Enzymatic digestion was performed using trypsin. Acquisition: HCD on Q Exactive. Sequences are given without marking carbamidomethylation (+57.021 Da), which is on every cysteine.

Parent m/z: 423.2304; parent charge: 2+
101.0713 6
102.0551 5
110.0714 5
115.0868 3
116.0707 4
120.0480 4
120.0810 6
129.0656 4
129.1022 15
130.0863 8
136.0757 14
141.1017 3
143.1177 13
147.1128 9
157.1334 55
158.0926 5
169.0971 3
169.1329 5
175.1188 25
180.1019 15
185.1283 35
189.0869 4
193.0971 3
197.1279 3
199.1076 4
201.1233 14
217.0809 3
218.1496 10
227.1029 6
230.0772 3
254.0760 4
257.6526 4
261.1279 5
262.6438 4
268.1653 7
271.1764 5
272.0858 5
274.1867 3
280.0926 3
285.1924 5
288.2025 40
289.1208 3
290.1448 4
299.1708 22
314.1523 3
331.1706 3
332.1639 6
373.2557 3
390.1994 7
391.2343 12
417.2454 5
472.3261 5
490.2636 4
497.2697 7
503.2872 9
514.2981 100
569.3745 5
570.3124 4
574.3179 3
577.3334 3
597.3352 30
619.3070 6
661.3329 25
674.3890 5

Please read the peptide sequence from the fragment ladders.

A neutral mass of 844.446 Da follows from the precursor at m/z 423.2304 with charge 2+.

Here is the y series, read from the C-terminus and starting from water plus a proton (19.018):
y1 175.1188: +156.1010 = R
y2 288.2025: +113.0837 = L/I
y3 417.2454: +129.0429 = E
y4 514.2981: +97.0527 = P
y5 661.3329: +147.0348 = M(+15.99)
From the final y ion to the full peptide (MH+): 184.12 = a gap that fits A + L/I (order open)

b ladder as read from the N-terminus, with a proton (1.007) as the base:
b2 185.1283: +184.1210 = a gap that fits A + L/I (order open)
b3 332.1639: +147.0356 = M(+15.99)

These singly charged ions give only part of the sequence: <gap 184.1210>M[Oxidation]PELR. Read L as L or I.

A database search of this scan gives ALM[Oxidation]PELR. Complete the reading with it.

The gap of 184.1210 is AL, calculated 184.121.
Peptide mass: 844.448 Da (calculated).

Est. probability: 0.99
Explained peaks: [(102.0551, "E immonium"), (157.1334, "a2"), (158.0926, "y1-NH3"), (175.1188, "y1"), (185.1283, "b2"), (199.1076, "int PE-CO"), (227.1029, "int PE"), (257.6526, "y4 2+"), (261.1279, "int LM[Oxidation]"), (268.1653, "b3-CH4SO"), (271.1764, "y2-NH3"), (288.2025, "y2"), (299.1708, "y5-CH4SO 2+"), (314.1523, "b3-H2O"), (331.1706, "y5 2+"), (332.1639, "b3"), (391.2343, "precursor-CH4SO 2+"), (417.2454, "y3"), (497.2697, "y4-NH3"), (514.2981, "y4"), (597.3352, "y5-CH4SO"), (661.3329, "y5")]